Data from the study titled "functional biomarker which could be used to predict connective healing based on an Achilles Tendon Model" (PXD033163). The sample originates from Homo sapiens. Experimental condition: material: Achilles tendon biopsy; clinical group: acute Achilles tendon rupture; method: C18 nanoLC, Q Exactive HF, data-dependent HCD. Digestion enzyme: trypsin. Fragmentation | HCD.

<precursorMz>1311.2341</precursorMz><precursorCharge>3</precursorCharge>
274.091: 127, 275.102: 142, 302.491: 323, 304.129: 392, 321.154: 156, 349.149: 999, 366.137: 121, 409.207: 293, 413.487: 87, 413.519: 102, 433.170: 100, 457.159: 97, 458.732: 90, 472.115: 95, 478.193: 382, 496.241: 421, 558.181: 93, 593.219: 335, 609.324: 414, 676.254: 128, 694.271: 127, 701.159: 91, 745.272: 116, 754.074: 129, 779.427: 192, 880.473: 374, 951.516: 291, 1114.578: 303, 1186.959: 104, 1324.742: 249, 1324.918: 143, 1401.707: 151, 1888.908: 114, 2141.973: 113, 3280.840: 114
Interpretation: [Carbamidomethyl]-YQEDTC[Carbamidomethyl]YGDAGSAFAVHDLEEDTWYATGILSFDK
Match confidence: tentative
Alternatives: -
Precursor neutral mass: 3930.680 Da
Fragment assignments: 321.15 is a2, 349.15 is b2, 409.21 is y3, 478.19 is b3, 496.24 is y4, 593.22 is b4, 609.32 is y5, 676.25 is b5-H2O, 694.27 is b5, 779.43 is y7, 880.47 is y8, 951.52 is y9, 1114.58 is y10, 1401.71 is y12